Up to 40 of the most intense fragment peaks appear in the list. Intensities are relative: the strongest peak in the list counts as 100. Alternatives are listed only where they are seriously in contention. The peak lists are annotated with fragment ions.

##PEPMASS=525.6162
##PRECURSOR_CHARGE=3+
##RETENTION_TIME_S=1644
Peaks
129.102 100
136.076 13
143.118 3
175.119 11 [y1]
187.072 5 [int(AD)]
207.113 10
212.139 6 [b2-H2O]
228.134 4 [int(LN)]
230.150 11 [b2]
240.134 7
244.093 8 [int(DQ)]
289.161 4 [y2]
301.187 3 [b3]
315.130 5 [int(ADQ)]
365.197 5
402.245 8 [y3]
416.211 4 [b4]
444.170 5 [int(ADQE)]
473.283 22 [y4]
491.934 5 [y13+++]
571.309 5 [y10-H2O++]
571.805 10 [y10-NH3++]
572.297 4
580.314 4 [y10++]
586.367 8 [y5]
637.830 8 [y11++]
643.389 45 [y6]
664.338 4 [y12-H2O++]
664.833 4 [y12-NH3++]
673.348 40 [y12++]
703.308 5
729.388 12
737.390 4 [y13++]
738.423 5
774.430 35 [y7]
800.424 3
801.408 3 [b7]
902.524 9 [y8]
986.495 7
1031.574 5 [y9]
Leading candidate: TKADQEKMGLALNR - 0.99
Modifications: none
Chemical formula: C65H115N21O22S
Theoretical neutral mass: 1573.8246 Da
Error: +1.4 ppm
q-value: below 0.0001
Observed mass: 1573.827 Da

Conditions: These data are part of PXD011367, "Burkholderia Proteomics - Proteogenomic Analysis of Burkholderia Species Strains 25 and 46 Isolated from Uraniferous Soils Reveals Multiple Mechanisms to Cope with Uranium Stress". The sample comes from Burkholderia sp. H5.7(2011). The sample: strain: SRS-46; genome: SAMN08567954; material: cells; treatment: uranyl nitrate; dose: 1000 µM uranium; time: 1 day; medium: 4 M medium with 0.04% yeast extract. The digesting enzyme was trypsin. The mass spectrometer was Q Exactive.